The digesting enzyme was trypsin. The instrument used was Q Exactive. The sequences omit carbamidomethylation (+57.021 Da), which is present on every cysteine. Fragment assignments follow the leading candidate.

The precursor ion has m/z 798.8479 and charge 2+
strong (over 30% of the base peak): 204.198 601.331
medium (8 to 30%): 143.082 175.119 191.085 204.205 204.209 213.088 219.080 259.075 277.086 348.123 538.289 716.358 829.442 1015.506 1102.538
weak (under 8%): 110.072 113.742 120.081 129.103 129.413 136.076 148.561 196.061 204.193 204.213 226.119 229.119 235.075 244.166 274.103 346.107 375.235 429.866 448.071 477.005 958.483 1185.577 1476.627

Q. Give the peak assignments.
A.
y1: 175.119
y3: 375.235
y5: 601.331
y6: 716.358
y7: 829.442
y8: 958.483
y9: 1015.506
y10: 1102.538
b2: 219.080
b3: 348.123
y11-CH4SO: 1185.577
a2: 191.085
int(DP): 213.088
int(ID): 229.119
int(M(ox)S): 235.075
int(EM(ox)-H2O): 259.075
int(SGE): 274.103
int(EM(ox)): 277.086

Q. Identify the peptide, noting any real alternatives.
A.
1. SMEM(ox)SGEIDPETVR, probability 90%
2. SM(ox)EMSGEIDPETVR, probability 5%
Too few site-determining ions to place the modification firmly.